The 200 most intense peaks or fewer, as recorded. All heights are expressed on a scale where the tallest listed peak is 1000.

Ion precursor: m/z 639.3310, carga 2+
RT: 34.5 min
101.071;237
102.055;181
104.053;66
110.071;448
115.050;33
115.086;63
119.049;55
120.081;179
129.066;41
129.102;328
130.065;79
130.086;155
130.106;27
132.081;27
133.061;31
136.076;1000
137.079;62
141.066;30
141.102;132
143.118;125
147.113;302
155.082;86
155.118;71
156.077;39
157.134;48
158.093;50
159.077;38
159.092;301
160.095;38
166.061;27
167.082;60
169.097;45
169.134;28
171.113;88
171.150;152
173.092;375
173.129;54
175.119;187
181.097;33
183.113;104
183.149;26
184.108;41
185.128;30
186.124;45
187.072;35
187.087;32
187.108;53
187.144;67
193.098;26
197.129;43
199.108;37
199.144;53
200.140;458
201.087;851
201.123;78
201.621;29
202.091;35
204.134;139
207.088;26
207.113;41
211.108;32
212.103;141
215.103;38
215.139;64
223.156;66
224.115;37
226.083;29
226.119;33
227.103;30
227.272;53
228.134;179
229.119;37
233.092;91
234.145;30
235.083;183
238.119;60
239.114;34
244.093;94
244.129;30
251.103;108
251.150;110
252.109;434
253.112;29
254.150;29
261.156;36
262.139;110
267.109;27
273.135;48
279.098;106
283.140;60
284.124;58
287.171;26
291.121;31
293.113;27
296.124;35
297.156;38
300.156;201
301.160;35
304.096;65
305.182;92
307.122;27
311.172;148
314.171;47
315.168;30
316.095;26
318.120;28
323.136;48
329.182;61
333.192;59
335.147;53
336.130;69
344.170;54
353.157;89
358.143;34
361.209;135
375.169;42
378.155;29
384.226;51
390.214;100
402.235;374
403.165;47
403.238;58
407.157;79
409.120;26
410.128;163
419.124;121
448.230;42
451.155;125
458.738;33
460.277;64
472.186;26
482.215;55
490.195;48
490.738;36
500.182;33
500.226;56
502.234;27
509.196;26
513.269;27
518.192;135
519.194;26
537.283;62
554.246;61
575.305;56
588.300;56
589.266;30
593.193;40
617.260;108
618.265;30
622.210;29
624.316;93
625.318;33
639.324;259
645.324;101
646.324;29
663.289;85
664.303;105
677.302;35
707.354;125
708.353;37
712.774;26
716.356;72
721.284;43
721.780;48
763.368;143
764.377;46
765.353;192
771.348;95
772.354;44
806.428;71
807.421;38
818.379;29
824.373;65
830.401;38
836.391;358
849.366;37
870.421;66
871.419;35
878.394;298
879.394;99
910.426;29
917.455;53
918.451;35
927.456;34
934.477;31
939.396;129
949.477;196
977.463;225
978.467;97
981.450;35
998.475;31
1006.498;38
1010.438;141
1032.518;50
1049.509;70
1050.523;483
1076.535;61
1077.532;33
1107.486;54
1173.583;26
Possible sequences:
#1 NITLATSESWR	99%
Calculated mass: 1276.6412 Da; Precursor error: +4.9 ppm; Bond coverage: 8 of 10; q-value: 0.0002; Neutral mass: 1276.647 Da; Specificity: one end was not made by the enzyme
Marked peaks: 175.12 [y1], 448.23 [y3], 664.30 [y5], 765.35 [y6], 836.39 [y7], 949.48 [y8], 1050.52 [y9], 228.13 [b2], 329.18 [b3], 917.46 [b9], 158.09 [y1-NH3], 344.17 [y2-NH3], 818.38 [y7-H2O], 1032.52 [y9-H2O], 211.11 [b2-NH3], 311.17 [b3-H2O], 200.14 [a2], 639.32 [prec^2], 102.06 [immonium E], 159.09 [immonium W], 160.10 [immonium W isotope], 918.45 [b9 isotope]

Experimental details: Proteolytic enzyme: trypsin. Fragmentation | HCD.